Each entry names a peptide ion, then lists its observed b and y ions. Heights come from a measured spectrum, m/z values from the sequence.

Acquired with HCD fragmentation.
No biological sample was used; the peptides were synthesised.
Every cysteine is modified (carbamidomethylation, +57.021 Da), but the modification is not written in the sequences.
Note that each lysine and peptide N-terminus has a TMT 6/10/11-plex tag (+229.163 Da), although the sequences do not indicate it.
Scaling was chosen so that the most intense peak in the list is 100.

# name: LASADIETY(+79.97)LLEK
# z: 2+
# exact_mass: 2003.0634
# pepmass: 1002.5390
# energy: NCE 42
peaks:
343.254 [66] = b1,
376.276 [100] = y1,
414.291 [39] = b2,
501.323 [26] = b3,
505.318 [25] = y2,
572.361 [12] = b4,
618.402 [19] = y3,
687.387 [88] = b5,
731.486 [12] = y4,
800.472 [15] = b6,
929.514 [21] = b7,
1030.562 [8] = b8,
1317.690 [3] = y8

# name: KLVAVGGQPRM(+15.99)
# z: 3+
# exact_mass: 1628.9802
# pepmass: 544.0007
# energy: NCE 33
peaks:
166.053 [11] = y1,
294.218 [28] = b1^2,
350.760 [50] = b2^2,
400.294 [100] = b3^2,
419.207 [4] = y3,
435.812 [78] = b4^2,
485.347 [39] = b5^2,
513.857 [18] = b6^2,
542.368 [21] = b7^2,
587.428 [5] = b1,
604.287 [4] = y5,
606.397 [68] = b8^2,
654.924 [2] = b9^2,
661.309 [15] = y6,
700.512 [2] = b2,
760.377 [10] = y7,
799.581 [2] = b3,
831.414 [15] = y8,
870.618 [4] = b4,
930.483 [4] = y9,
1043.567 [3] = y10,
1211.788 [2] = b8

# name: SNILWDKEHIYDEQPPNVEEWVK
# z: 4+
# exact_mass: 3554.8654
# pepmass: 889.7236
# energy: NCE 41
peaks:
317.202 [9] = b1,
331.215 [3] = y3^2,
376.276 [100] = y1,
431.245 [18] = b2,
475.344 [57] = y2,
527.964 [28] = b9^3,
544.329 [35] = b3,
565.659 [8] = b10^3,
620.014 [7] = b11^3,
657.413 [29] = b4,
661.423 [40] = y3,
663.866 [26] = y9^2,
701.370 [9] = b13^3,
722.914 [66] = b8^2,
744.056 [9] = b14^3,
790.466 [25] = y4,
791.443 [74] = b9^2,
843.493 [5] = b5,
847.985 [18] = b10^2,
919.509 [24] = y5,
929.517 [10] = b11^2,
958.520 [25] = b6,
987.030 [28] = b12^2,
1018.577 [4] = y6,
1051.552 [8] = b13^2,
1115.581 [12] = b14^2,
1229.673 [5] = y8

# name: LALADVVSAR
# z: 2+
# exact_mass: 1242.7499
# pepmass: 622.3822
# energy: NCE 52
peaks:
175.119 [100] = y1,
246.156 [19] = y2,
333.188 [14] = y3,
343.254 [75] = b1,
414.291 [73] = b2,
432.257 [9] = y4,
527.375 [40] = b3,
531.325 [50] = y5,
598.413 [17] = b4,
646.352 [3] = y6,
713.440 [93] = b5,
717.389 [2] = y7,
812.508 [6] = b6,
830.473 [2] = y8,
901.510 [3] = y9,
1069.646 [2] = b9

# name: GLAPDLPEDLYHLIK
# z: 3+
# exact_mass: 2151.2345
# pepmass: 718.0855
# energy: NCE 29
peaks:
370.255 [73] = y4^2,
376.276 [57] = y1,
451.787 [22] = y5^2,
471.313 [23] = b3,
489.360 [99] = y2,
508.329 [34] = y6^2,
565.842 [18] = y7^2,
602.444 [83] = y3,
678.890 [33] = y9^2,
683.393 [55] = b5,
735.432 [62] = y10^2,
739.503 [65] = y4,
775.906 [100] = b12^2,
796.477 [71] = b6,
832.448 [82] = b13^2,
841.472 [17] = y12^2,
876.990 [5] = y13^2,
888.990 [33] = b14^2,
902.566 [17] = y5,
1022.572 [5] = b8,
1137.599 [35] = b9,
1250.683 [27] = b10,
1413.746 [56] = b11

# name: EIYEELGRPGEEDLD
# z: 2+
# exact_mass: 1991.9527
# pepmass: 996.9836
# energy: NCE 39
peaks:
247.129 [3] = y2,
359.213 [100] = b1,
472.297 [38] = b2,
610.330 [9] = b8^2,
635.360 [19] = b3,
687.367 [1] = b10^2,
751.888 [3] = b11^2,
764.403 [24] = b4,
774.315 [16] = y7,
816.409 [4] = b12^2,
873.923 [22] = b13^2,
893.445 [28] = b5,
930.416 [3] = y8,
987.438 [6] = y9,
1006.529 [8] = b6,
1063.551 [8] = b7,
1100.522 [11] = y10,
1219.652 [2] = b8,
1229.564 [5] = y11,
1358.607 [4] = y12,
1521.670 [6] = y13,
1634.754 [3] = y14

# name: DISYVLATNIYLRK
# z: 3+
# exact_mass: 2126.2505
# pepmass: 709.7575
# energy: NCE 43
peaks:
323.234 [4] = y3^2,
345.197 [100] = b1,
376.276 [70] = y1,
404.766 [4] = y4^2,
458.281 [26] = b2,
518.329 [5] = y6^2,
532.377 [3] = y2,
545.313 [42] = b3,
568.853 [4] = y7^2,
604.372 [8] = y8^2,
645.461 [4] = y3,
660.914 [7] = y9^2,
708.377 [68] = b4,
791.980 [7] = y11^2,
807.445 [70] = b5,
835.496 [11] = y12^2,
876.498 [3] = b13^2,
892.038 [5] = y13^2,
920.529 [22] = b6,
991.566 [9] = b7,
1035.651 [10] = y6,
1136.699 [9] = y7,
1207.736 [13] = y8,
1320.820 [12] = y9,
1419.889 [5] = y10

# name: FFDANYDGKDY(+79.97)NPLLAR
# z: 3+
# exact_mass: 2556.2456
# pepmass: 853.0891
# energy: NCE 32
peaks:
175.119 [30] = y1,
246.156 [14] = y2,
342.214 [4] = y6^2,
359.240 [16] = y3,
377.239 [16] = b1,
524.307 [7] = b2,
569.377 [11] = y5,
639.334 [41] = b3,
683.420 [3] = y6,
699.871 [4] = y9^2,
710.371 [6] = b4,
728.382 [100] = y10^2,
758.895 [7] = b9^2,
785.895 [4] = y11^2,
816.409 [29] = b10^2,
824.414 [8] = b5,
867.427 [3] = y12^2,
924.448 [3] = y13^2,
926.450 [16] = y7,
937.924 [3] = b11^2,
959.967 [24] = y14^2,
987.477 [4] = b6,
994.945 [15] = b12^2,
1017.480 [2] = y15^2,
1041.476 [4] = y8,
1043.472 [3] = b13^2,
1091.014 [7] = y16^2,
1100.014 [9] = b14^2,
1102.504 [38] = b7,
1156.556 [4] = b15^2,
1192.074 [7] = b16^2

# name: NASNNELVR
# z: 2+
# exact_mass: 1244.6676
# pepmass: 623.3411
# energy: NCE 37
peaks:
175.119 [72] = y1,
274.187 [5] = y2,
344.213 [26] = b1,
387.271 [25] = y3,
415.250 [18] = b2,
502.282 [16] = b3,
516.314 [12] = y4,
616.325 [25] = b4,
630.357 [7] = y5,
730.368 [36] = b5,
744.400 [8] = y6,
831.432 [39] = y7,
859.411 [100] = b6,
902.469 [34] = y8,
972.495 [51] = b7,
1071.563 [32] = b8

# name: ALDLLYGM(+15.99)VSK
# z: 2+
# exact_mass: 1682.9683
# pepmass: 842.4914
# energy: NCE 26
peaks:
301.207 [18] = b1,
376.276 [21] = y1,
414.291 [18] = b2,
463.308 [29] = y2,
529.318 [100] = b3,
562.376 [11] = y3,
642.402 [36] = b4,
709.412 [7] = y4,
755.486 [57] = b5,
766.433 [30] = y5,
918.550 [42] = b6,
929.496 [44] = y6,
975.571 [10] = b7,
1042.580 [17] = y7,
1122.607 [9] = b8,
1155.665 [51] = y8,
1221.675 [12] = b9,
1270.691 [14] = y9,
1308.707 [7] = b10,
1383.776 [12] = y10

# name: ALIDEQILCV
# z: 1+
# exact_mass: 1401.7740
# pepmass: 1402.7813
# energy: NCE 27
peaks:
278.117 [2] = y2,
301.207 [8] = b1,
414.291 [15] = b2,
527.375 [25] = b3,
642.402 [52] = b4,
771.445 [30] = b5,
899.504 [68] = b6,
1012.588 [100] = b7,
1125.672 [82] = b8,
1285.702 [31] = b9